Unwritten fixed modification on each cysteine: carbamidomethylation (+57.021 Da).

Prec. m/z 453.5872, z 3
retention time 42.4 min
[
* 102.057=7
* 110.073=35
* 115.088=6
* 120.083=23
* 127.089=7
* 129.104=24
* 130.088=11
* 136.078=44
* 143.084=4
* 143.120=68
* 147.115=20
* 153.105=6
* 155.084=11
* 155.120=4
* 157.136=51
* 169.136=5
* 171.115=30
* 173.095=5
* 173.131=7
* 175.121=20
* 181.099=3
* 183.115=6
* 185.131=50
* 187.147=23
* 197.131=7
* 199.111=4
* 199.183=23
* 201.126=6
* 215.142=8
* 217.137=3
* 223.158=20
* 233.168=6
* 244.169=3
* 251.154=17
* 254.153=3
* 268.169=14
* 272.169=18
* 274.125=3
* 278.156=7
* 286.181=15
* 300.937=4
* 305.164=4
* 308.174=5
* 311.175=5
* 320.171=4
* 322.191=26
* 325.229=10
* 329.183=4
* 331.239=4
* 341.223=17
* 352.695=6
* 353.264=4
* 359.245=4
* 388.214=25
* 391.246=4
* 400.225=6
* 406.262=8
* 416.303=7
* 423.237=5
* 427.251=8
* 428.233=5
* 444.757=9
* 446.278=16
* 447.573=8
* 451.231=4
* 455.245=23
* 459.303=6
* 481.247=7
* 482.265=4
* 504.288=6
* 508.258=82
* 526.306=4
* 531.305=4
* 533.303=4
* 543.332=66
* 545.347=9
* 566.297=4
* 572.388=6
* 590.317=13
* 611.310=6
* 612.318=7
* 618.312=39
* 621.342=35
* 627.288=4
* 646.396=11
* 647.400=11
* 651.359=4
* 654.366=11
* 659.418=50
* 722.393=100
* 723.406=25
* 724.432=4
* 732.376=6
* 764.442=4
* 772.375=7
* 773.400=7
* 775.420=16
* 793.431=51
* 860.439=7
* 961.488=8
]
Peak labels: 110.073 -> imm(H) | 120.083 -> imm(F) | 136.078 -> imm(Y) | 175.121 -> y1 | 223.158 -> a2 | 251.154 -> b2 | 272.169 -> y5^2 | 308.174 -> b3 | 359.245 -> y3 | 427.251 -> a4 | 446.278 -> y4 | 455.245 -> b4 | 526.306 -> y5-17 | 543.332 -> y5 | 590.317 -> a5 | 618.312 -> b5
Peptide: HIGFYPTPSAIR - 0.99
Chemical formula: C64H95N17O16; Theoretical neutral mass: 1357.7143 Da; Share of listed intensity explained: 24%; Backbone bonds with an ion: 8 of 11; From protein: YdhG-like domain-containing protein (CKN69_03200, A0A7Z8CZT5); Species: Carnobacterium divergens
Probably mixed in: AALFYPPK (2+, m/z 453.76): 143.084 -> b2 | 147.115 -> y1 | 244.169 -> y2 | 341.223 -> y3 | 504.288 -> y4 | 651.359 -> y5 | 764.442 -> y6

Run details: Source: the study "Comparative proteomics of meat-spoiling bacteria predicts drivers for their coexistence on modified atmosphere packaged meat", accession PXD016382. Recorded for this sample: material: bacterial cells; medium: meat simulation medium; time: exponential growth phase. Proteins were cut into peptides with trypsin. Which instrument and fragmentation? Q Exactive HF-X and HCD.